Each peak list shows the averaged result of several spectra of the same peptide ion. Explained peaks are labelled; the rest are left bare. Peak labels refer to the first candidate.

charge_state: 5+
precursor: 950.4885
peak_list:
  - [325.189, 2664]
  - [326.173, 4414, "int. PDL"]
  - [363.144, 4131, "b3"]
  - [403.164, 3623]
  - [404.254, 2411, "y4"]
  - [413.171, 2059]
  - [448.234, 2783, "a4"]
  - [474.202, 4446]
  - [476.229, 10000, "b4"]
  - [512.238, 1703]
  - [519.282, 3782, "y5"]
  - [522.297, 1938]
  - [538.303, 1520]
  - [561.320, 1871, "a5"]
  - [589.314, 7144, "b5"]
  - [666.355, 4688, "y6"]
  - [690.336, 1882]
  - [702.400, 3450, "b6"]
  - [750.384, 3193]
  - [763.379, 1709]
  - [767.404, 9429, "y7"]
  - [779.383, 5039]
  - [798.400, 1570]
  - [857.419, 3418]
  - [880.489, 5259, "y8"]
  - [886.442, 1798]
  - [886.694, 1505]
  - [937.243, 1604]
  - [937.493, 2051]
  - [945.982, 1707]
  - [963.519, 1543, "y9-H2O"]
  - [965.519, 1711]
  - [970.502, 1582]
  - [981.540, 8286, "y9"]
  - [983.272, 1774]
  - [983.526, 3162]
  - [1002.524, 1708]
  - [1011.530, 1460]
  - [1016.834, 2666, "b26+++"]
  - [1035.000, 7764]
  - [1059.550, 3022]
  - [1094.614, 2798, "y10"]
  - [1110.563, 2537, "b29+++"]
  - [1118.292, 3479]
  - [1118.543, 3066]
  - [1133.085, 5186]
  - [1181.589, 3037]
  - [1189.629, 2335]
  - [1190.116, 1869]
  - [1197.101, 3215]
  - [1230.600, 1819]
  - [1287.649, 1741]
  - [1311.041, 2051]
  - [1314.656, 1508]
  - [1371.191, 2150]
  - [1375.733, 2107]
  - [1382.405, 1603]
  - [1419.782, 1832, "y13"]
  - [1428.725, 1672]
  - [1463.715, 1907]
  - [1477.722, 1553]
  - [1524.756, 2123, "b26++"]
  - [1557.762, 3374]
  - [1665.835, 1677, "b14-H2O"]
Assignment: Q(-17.03)HNLIIFADEIYDKILYDDAEHHSIAPLAPDLLTITFN(+0.98)GLSK [90%]
Modified residues: cyclisation to pyroglutamate on Q1 and deamidation on N38; Elemental formula: C219H331N51O67; Matched intensity: 43%; From protein: Glutamate-pyruvate aminotransferase AlaA (alaA, P0A959); Stretches of unproven order: Q1-N3, F7-A26, P27-A29, P30-L32, G39-K42

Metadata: Biological source: Escherichia coli. Acquired with HCD fragmentation.